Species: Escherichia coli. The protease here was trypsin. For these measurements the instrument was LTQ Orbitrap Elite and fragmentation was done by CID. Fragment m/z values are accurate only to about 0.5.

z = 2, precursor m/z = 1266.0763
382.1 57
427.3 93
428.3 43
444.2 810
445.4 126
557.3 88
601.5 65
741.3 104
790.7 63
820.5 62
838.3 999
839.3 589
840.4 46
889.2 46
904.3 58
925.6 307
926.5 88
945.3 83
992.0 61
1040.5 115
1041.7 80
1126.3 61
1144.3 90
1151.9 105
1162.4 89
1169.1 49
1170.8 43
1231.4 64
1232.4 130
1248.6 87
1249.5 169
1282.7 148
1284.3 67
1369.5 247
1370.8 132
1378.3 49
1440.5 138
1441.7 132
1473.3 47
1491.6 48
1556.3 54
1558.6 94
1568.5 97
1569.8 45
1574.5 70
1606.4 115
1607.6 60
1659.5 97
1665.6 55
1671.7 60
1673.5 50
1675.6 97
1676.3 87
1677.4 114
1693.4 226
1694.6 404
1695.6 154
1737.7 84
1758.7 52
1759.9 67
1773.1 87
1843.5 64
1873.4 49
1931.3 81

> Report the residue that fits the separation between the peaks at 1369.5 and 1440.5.
The distance between the peaks is 71.0, which fits the residue mass of alanine (A), 71.0.

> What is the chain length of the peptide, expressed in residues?
Its length is 25 residues.

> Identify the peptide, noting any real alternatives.
DLGEVSGDSCQASNQDSPPSIPTAR (prob. 0.99)

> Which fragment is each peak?
y(8) at 838.3; y(4) at 444.2; y(8) 13C at 839.3; y(9) at 925.6; y(13) at 1369.5; b(17) at 1693.4; b(13) at 1249.5; y(12) at 1282.7; y(14) at 1440.5; b(13)-NH3 at 1232.4; y(4) 13C at 445.4; b(16) at 1606.4; y(10) at 1040.5; y(23)²⁺ at 1151.9; y(7) at 741.3; y(15) at 1568.5; b(17)-H2O at 1675.6; b(12)-H2O at 1144.3; b(12) at 1162.4; y(5) at 557.3; y(9) 13C at 926.5; b(10)-H2O at 945.3; y(10) 13C at 1041.7; b(13)-H2O at 1231.4; y(8)-H2O at 820.5; y(16) at 1671.7; b(16) 13C at 1607.6; a(17) at 1665.6; y(17) at 1758.7; b(15) at 1491.6; b(15)-H2O at 1473.3

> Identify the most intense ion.
You are looking at y(8) at m/z 838.3, which corresponds to the last 8 residues (PPSIPTAR), charge 1+.